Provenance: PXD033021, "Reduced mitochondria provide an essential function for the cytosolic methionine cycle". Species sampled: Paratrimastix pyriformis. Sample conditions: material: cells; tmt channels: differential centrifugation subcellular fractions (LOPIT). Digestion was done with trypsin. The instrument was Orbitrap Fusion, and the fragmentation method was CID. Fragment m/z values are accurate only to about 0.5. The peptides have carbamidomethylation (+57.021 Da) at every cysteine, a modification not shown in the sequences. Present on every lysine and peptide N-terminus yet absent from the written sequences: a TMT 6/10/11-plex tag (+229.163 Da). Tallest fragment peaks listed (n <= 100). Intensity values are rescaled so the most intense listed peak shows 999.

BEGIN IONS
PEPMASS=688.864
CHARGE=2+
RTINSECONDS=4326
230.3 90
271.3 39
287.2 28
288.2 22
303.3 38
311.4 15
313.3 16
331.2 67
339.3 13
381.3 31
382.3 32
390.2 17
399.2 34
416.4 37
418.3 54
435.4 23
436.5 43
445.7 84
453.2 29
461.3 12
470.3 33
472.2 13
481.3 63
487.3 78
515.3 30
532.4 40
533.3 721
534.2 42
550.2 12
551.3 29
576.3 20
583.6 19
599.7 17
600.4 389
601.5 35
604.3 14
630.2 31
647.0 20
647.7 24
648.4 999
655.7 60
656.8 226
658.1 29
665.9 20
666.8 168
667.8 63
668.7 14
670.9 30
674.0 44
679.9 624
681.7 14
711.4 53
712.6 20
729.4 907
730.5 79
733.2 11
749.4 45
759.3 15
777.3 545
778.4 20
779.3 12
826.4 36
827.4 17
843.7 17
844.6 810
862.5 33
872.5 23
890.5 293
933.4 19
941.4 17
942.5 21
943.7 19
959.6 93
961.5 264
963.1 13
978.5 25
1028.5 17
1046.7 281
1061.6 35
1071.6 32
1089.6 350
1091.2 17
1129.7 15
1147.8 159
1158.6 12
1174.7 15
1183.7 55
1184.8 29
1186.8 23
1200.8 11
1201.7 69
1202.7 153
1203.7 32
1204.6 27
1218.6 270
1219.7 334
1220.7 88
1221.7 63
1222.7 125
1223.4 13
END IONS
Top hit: TSDDELAQIR 0.99
Molecular formula: C54[13C]4H98N15[15N]O22
Intensity explained: 72%
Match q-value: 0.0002
Order taken from the database: none
Fragment assignments:
- b4, 648.4
- y6, 729.4
- y7, 844.6
- b3, 533.3
- parent-H2O^2, 679.9
- b5, 777.3
- y5, 600.4
- b8, 1089.6
- b6, 890.5
- y9, 1046.7
- b7, 961.5
- b9, 1202.7
- y8, 959.6
- y6 iso1, 730.5
- y4, 487.3
- b1, 331.2
- b2, 418.3
- y6-H2O, 711.4
- a5, 749.4
- b3 iso1, 534.2
- y2-NH3, 271.3
- a1, 303.3
- y3, 416.4
- y7-H2O, 826.4
- y5 iso1, 601.5
- a8, 1061.6
- y3-NH3, 399.2
- y4-NH3, 470.3
- a6, 862.5
- b8-H2O, 1071.6
- b9 iso1, 1203.7
- b3-H2O, 515.3
- b6-H2O, 872.5
- y2, 288.2
- y8-NH3, 942.5
- y6-H2O iso1, 712.6
- b5 iso1, 778.4
- y7-H2O iso1, 827.4